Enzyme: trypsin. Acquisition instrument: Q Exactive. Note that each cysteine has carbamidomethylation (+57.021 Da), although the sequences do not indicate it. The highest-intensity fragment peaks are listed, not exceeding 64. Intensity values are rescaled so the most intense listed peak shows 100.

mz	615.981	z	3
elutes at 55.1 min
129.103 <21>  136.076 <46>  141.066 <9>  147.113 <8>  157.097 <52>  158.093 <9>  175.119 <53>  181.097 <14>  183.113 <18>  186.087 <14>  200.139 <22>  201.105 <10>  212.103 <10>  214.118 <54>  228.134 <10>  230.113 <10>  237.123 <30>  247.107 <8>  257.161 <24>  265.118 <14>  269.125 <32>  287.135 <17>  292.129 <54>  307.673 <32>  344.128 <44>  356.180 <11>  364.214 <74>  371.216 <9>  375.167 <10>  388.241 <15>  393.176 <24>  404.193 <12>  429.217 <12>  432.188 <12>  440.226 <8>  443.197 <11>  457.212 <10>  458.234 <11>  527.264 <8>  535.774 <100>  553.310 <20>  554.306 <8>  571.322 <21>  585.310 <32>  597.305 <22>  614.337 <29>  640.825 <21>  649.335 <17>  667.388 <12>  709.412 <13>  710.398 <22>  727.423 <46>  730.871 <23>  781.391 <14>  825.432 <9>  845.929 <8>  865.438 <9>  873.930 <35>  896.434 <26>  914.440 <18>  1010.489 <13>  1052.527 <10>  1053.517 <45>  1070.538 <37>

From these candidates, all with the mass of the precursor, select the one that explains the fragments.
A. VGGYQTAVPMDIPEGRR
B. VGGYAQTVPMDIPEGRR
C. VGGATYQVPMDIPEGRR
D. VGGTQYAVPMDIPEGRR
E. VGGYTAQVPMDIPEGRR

C

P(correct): 99%
Peak identities: a2 = 129.103, imm. Y = 136.076, b2 = 157.097, y1-NH3 = 158.093, y1 = 175.119, internal GGA = 186.087, internal QV-CO = 200.139, internal GAT-H2O = 212.103, b3 = 214.118, internal QV = 228.134, internal GAT = 230.113, internal TY-CO = 237.123, internal TY-H2O = 247.107, internal TY = 265.118, internal GGAT = 287.135, internal YQ = 292.129, y5(2+) = 307.673, internal PMD = 344.128, y6(2+) = 364.214, y3-NH3 = 371.216, internal TYQ-H2O = 375.167, y3 = 388.241, internal TYQ = 393.176, internal PEGR = 440.226, internal VPMD = 443.197, internal PMDI = 457.212, y9-NH3(2+) = 527.264, y9(2+) = 535.774, y10(2+) = 585.310, y5-NH3 = 597.305, y5 = 614.337, y11-NH3(2+) = 640.825, y11(2+) = 649.335, y6-H2O = 709.412, y6-NH3 = 710.398, y6 = 727.423, y12(2+) = 730.871, y13(2+) = 781.391, y7-NH3 = 825.432, y16(2+) = 873.930, y9-H2O = 1052.527, y9-NH3 = 1053.517, y9 = 1070.538